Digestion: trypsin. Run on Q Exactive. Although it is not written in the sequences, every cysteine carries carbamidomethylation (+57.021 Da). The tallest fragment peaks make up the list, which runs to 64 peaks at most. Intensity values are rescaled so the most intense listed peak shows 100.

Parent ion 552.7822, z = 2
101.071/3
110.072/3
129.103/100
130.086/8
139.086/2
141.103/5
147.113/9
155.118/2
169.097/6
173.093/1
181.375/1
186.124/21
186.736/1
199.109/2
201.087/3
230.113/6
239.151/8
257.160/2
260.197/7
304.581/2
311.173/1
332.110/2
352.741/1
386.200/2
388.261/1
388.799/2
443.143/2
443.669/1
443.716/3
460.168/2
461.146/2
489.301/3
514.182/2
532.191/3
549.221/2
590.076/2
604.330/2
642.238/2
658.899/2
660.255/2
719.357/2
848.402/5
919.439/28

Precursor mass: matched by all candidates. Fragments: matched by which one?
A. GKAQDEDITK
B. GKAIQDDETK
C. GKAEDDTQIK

C. Matching b and y ions: 5 for A, 5 for B and 11 for C.

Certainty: very strong
What each peak is: 129.103 [y1-H2O], 919.439 [y8], 186.124 [b2], 147.113 [y1], 239.151 [b3-H2O], 130.086 [y1-NH3], 260.197 [y2], 169.097 [b2-NH3], 848.402 [y7], 489.301 [y4], 101.071 [imm(Q)], 719.357 [y6], 257.160 [b3], 460.168 [int. DDTQ], 604.330 [y5], 386.200 [b4], 332.110 [int. DDT], 388.261 [y3]